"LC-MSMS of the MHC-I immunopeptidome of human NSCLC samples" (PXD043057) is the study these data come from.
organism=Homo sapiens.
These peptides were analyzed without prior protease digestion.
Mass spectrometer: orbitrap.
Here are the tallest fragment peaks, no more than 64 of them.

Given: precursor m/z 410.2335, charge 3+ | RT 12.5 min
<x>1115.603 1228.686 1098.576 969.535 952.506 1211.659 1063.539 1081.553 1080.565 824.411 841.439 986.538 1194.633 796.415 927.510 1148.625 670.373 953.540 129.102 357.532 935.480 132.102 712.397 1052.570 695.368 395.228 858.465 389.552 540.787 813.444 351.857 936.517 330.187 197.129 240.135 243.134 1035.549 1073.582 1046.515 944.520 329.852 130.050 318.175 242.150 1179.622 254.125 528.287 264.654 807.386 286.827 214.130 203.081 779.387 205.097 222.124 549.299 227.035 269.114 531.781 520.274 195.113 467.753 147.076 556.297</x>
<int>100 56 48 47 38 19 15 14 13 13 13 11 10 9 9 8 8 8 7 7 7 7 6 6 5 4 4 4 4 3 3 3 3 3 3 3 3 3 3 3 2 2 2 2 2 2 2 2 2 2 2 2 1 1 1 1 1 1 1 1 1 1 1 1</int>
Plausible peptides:
1) NRREREKQL	near certain, 99%
PTMs: none
Elemental formula: C49H89N21O16
Source protein: Zinc finger protein 330 (ZNF330, Q9Y3S2)
Organism: Homo sapiens
Observed mass: 1227.679 Da
Fragment annotation: 132.102 = y1, 214.130 = b3++, 242.150 = y2-H2O, 243.134 = y2-NH3, 254.125 = b2-NH3, 540.787 = b8-NH3++, 549.299 = b8++, 556.297 = b4, 695.368 = b5-NH3, 712.397 = b5, 813.444 = a6, 824.411 = b6-NH3, 841.439 = b6, 952.506 = b7-NH3, 969.535 = b7, 1080.565 = b8-NH3, 1228.686 = prec